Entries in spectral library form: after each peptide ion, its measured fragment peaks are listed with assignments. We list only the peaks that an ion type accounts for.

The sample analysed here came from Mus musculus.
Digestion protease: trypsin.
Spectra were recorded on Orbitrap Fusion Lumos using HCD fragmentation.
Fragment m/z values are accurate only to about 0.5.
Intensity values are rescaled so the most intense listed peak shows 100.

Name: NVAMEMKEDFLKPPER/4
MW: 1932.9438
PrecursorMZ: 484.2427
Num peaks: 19
175.2 39 y1
186.2 63 a2
201.2 21 y3++
214.2 22 b2
313.7 11 y5++
464.2 35 y11+++
498.3 87 y4
499.3 33 y4 iso1
501.1 25 y8++ or y12-H2O+++
550.6 31 y13+++
574.6 100 y14+++
626.2 14 y5
630.0 20 y10++
695.5 17 y11++
760.0 20 y12++
825.5 7 y13++
910.5 3 y15++
1001.5 3 y8
1130.5 2 y9
Confidence: 99%

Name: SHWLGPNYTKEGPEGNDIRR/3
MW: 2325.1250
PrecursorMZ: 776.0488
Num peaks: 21
175.2 4 y1
197.2 5 a2
225.0 56 b2
365.7 5 y6++
411.1 29 b3
412.2 7 b3 iso1
444.3 2 y3
507.4 6 y9++
524.3 11 b4
525.2 3 b4 iso1
581.3 4 b5
582.2 2 b5 iso1
601.8 2 y16+++
747.3 21 y19+++
864.5 3 y15-H2O++
873.6 18 y15++
902.1 70 y16++
949.5 4 y17-H2O++
958.7 62 y17++
1051.7 100 y18++
1142.5 1 y10
Confidence: 99%

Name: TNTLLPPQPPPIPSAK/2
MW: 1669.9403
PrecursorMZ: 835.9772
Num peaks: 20
129.1 10 y1-H2O
216.2 8 b2
299.2 10 b3-H2O
317.2 15 b3
385.3 7 y4-NH3
402.3 15 y4
412.2 23 b4-H2O
430.2 22 b4
431.3 5 b4 iso1
498.3 5 y5-NH3
515.5 9 y5
525.3 13 b5-H2O
543.3 12 b5
565.0 91 y11++
728.6 8 y14++
806.5 26 y8
807.5 15 y8 iso1
917.5 7 y9-NH3
1128.6 100 y11
1129.6 70 y11 iso1
Confidence: 99%